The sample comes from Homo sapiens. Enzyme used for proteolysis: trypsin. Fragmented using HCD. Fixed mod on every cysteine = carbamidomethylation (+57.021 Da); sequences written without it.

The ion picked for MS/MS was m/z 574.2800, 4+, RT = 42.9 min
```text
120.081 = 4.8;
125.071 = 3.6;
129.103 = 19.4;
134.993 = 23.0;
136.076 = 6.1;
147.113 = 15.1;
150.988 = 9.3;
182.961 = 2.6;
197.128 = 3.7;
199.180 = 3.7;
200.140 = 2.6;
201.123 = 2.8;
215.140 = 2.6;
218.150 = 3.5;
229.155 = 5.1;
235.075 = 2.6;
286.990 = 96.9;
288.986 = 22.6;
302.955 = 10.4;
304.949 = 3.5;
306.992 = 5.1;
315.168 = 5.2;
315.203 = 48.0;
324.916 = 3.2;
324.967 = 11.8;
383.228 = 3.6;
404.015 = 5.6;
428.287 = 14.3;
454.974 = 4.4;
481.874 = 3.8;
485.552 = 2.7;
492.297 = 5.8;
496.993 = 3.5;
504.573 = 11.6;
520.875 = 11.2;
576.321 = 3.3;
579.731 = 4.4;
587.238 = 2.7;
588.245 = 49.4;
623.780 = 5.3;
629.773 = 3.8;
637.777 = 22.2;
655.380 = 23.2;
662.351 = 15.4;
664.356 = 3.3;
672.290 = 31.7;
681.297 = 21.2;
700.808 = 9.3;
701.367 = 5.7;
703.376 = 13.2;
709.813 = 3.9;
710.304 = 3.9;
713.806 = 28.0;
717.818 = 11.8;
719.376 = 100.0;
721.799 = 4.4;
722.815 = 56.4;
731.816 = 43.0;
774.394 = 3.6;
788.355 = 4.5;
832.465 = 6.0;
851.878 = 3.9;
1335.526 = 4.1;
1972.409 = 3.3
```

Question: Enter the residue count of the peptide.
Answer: 21 residues long.

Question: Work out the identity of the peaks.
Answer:
147.113 → y_1 +K
218.150 → y_2 +A
315.203 → y_3 +P
428.287 → y_4 +L
662.351 → y_6 +SM[+15.9949]
719.376 → y_7 +G
832.465 → y_8 +L
200.140 → b_2 +KA
315.168 → b_3 +D
588.245 → b_10++
637.777 → b_11++ +V
681.297 → b_12++ +S
731.816 → b_13++ +T
788.355 → b_14++ +L
129.103 → y_1-H2O
201.123 → y_2-NH3
655.380 → y_7-CH4SO
701.367 → y_7-H2O
579.731 → b_10-NH3++
672.290 → b_12-H2O++
722.815 → b_13-H2O++
851.878 → b_16-NH3++
197.128 → TL-H2O internal
215.140 → TL internal
235.075 → SM[+15.9949] internal

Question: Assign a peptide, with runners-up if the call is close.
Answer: KADSEEERDDVSTLGSM[+15.9949]LPAK, 90%

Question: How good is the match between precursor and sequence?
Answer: Expected m/z 574.2759; deviation +7.2 ppm.

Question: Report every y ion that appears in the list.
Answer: y1, y2, y3, y4, y6, y7 and y8.

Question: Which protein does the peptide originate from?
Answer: Polyhomeotic-like protein 1 (PHC1, P78364), residues 642 to 662.

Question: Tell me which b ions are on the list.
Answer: b2, b3, b10, b11, b12, b13 and b14.